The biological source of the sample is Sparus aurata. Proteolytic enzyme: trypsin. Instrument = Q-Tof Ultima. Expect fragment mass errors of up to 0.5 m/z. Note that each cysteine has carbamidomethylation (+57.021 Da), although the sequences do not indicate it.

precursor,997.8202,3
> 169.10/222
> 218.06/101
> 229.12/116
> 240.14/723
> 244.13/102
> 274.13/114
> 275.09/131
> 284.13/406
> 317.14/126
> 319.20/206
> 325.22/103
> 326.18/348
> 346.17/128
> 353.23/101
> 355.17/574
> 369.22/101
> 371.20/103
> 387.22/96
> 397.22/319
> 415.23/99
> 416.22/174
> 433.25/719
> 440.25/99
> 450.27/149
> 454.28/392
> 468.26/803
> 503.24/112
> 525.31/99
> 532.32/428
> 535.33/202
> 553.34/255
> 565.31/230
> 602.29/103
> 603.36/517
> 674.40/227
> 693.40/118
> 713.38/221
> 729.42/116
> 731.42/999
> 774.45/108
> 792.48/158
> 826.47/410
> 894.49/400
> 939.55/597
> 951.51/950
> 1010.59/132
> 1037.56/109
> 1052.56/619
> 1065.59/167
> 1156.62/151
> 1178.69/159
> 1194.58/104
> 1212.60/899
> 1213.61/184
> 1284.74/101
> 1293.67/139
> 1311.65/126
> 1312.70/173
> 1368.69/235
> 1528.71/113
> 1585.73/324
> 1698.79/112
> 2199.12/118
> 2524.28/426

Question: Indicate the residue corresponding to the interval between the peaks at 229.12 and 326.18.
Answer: Gap of 97.06 observed, consistent with residue mass 97.05 for proline (P).

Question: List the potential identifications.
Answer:
  IDPAAPLDKVCLLGCGVCTGYGAAVNTAK | very strong

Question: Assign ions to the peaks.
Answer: 218.06: y2 | 319.20: y3 | 433.25: y4 | 532.32: y5 | 603.36: y6 | 674.40: y7 | 731.42: y8 | 894.49: y9 | 951.51: y10 | 1052.56: y11 | 1212.60: y12 | 1311.65: y13 | 1368.69: y14 | 1528.71: y15 | 1585.73: y16 | 1698.79: y17 | 2199.12: y21 | 2524.28: y24 | 229.12: b2 | 326.18: b3 | 397.22: b4 | 468.26: b5 | 565.31: b6 | 1293.67: b12 | 415.23: y4-H2O | 416.22: y4-NH3 | 713.38: y8-H2O | 1194.58: y12-H2O | 450.27: b5-H2O | 369.22: a4 | 440.25: a5 | 1213.61: y12 isotope

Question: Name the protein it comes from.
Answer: Alcohol dehydrogenase 1 (LOC115566466, A0A671WN04), residues 162 to 190.

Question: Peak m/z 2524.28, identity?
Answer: The ion y24 accounts for m/z 2524.28: the last 24 residues (PLDKVCLLGCGVCTGYGAAVNTAK), charge 1+.

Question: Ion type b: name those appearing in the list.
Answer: b2, b3, b4, b5, b6 and b12.